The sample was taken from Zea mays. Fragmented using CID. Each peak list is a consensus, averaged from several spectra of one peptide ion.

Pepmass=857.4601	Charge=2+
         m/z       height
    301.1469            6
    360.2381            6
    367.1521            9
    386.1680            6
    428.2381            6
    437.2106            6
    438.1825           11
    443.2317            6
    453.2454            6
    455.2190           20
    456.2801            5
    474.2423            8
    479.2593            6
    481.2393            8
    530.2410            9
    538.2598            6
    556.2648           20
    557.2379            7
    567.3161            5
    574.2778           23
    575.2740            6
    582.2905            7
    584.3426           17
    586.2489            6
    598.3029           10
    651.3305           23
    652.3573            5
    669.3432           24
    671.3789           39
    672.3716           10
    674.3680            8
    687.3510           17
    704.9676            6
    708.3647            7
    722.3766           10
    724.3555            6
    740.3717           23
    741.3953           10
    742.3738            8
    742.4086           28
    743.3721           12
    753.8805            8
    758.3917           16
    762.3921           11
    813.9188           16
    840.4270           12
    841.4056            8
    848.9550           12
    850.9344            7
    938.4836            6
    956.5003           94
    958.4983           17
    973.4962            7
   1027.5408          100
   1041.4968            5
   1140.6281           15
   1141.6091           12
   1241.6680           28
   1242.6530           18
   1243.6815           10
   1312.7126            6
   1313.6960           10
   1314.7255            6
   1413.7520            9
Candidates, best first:
1) ATQTATLAVDASPQLAR | confident
Mods: none
Formula: C72H124N22O26
Share of listed intensity explained: 64%
Residues the ladder does not order: A1-Q3, V9-D10, P13-R17
Matched peaks: 301.1469 (b3) | 455.2190 (b5-H2O) | 556.2648 (b6-H2O) | 557.2379 (b6-NH3) | 567.3161 (y5-NH3) | 574.2778 (b6) | 575.2740 (b6 M+1) | 584.3426 (y5) | 669.3432 (b7-H2O) | 671.3789 (y6) | 672.3716 (y6 M+1) | 687.3510 (b7) | 740.3717 (b8-H2O) | 742.4086 (y7) | 758.3917 (b8) | 762.3921 (y15-H2O^2) | 840.4270 (b9-NH3) | 848.9550 (precursor-NH3^2) | 938.4836 (y9-H2O) | 956.5003 (y9) | 1027.5408 (y10) | 1140.6281 (y11) | 1241.6680 (y12) | 1242.6530 (y12 M+1) | 1312.7126 (y13) | 1413.7520 (y14)